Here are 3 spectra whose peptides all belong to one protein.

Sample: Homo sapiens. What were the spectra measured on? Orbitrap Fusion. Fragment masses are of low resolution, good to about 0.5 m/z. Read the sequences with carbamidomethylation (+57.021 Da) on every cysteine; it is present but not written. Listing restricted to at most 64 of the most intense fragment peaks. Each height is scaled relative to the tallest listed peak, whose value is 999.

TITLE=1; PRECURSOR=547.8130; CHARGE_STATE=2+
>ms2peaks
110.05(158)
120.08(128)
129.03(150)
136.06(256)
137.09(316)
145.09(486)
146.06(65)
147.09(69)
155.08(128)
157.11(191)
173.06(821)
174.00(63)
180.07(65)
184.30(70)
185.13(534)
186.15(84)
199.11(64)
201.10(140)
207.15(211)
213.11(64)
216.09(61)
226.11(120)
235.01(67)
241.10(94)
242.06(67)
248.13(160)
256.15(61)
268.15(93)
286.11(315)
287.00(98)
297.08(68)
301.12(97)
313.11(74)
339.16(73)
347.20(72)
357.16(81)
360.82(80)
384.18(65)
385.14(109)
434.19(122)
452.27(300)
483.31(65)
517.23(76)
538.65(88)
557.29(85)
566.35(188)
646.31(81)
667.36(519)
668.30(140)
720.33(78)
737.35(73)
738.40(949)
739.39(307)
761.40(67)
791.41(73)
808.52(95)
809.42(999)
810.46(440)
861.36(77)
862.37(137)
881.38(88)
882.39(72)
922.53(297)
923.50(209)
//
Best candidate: TALAATNPAVR(+10) (confidence 0.99)
What each peak is:
809.42,y8
738.40,y7
173.06,b2
185.13,y1
667.36,y6
145.09,a2
810.46,y8+i
286.11,b3
739.39,y7+i
452.27,y4
922.53,y9
923.50,y9+i
566.35,y5
668.30,y6+i
155.08,b2-18
434.19,y4-18
268.15,b3-18
538.65,precursor-18^2
357.16,b4
720.33,y7-18
339.16,b4-18
791.41,y8-18

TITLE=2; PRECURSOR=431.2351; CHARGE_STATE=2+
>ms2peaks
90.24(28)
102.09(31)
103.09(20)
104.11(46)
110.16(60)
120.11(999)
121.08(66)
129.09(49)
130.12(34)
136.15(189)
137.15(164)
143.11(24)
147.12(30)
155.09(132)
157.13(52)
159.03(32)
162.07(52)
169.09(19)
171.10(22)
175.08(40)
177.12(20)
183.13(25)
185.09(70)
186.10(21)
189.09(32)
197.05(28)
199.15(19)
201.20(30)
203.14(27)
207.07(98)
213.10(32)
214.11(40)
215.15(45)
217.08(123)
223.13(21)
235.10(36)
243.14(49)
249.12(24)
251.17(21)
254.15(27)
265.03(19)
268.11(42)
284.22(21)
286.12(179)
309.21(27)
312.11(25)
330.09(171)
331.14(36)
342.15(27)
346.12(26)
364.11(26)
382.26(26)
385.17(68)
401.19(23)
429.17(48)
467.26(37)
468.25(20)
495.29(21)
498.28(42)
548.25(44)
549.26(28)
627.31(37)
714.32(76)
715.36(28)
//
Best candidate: FSELVMK(+8) (confidence 0.99)
What each peak is:
286.12,y2
155.09,y1
217.08,b2-18
207.07,a2
714.32,y6
385.17,y3
104.11,Imm-M
498.28,y4
268.11,y2-18
627.31,y5
235.10,b2
715.36,y6+i
346.12,b3-18
364.11,b3

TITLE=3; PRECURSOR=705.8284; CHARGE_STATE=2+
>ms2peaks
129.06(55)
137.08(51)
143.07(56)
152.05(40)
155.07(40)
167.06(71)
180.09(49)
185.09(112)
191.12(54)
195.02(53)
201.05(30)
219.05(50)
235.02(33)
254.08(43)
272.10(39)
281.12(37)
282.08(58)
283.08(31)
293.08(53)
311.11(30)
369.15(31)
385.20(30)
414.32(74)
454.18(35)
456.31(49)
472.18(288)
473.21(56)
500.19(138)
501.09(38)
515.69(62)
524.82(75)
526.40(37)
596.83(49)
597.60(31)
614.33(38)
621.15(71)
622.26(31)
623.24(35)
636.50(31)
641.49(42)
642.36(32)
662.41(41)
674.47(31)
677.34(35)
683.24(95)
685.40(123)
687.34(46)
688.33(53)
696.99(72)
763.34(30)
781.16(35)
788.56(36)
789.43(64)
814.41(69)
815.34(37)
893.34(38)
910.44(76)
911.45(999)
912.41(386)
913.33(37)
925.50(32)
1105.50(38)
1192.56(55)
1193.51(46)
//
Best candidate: SMSGHPEAAQMVR(+10) (confidence 0.99)
What each peak is:
911.45,y8
912.41,y8+i
472.18,a5
500.19,b5
685.40,y6
185.09,y1
524.82,y9^2
167.06,y1-18
814.41,y7
1192.56,y11
191.12,a2
219.05,b2
456.31,y8^2
596.83,y11^2
1193.51,y11+i
1105.50,y10
501.09,b5+i
614.33,y5
815.34,y7+i
201.05,b2-18

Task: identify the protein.
Cytoskeleton-associated protein 5 (CKAP5, Q14008).